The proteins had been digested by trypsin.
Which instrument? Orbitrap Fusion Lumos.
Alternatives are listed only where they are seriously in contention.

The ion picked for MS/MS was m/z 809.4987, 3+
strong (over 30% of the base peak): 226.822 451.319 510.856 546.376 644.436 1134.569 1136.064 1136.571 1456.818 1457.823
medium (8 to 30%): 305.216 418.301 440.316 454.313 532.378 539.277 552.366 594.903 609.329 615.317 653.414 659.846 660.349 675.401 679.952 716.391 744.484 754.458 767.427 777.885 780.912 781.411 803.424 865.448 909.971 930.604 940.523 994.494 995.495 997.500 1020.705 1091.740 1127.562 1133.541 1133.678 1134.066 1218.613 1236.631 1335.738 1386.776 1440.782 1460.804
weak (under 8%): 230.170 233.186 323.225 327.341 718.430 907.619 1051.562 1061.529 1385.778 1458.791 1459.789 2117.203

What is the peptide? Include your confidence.
1. [TMTpro]-GK[TMTpro]ILAPVAQGETTTK[TMTpro] (confidence 0.99)

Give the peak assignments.
whole tag = 305.216, y1 = 451.319, b3(2+) = 454.313, b4(2+) = 510.856, b5(2+) = 546.376, y2 = 552.366, b6(2+) = 594.903, b7(2+) = 644.436, y3 = 653.414, b8(2+) = 679.952, y4 = 754.458, b3 = 907.619, y6 = 940.523, b4 = 1020.705, y7-17 = 1051.562, b5 = 1091.740, y10 = 1335.738

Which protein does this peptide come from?
DNA gyrase subunit B (gyrB, Q6MRR8), residues 151 to 165.

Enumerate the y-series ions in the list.
y1, y2, y3, y4, y6 and y10.

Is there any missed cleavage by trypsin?
The sequence shows 1: after K2.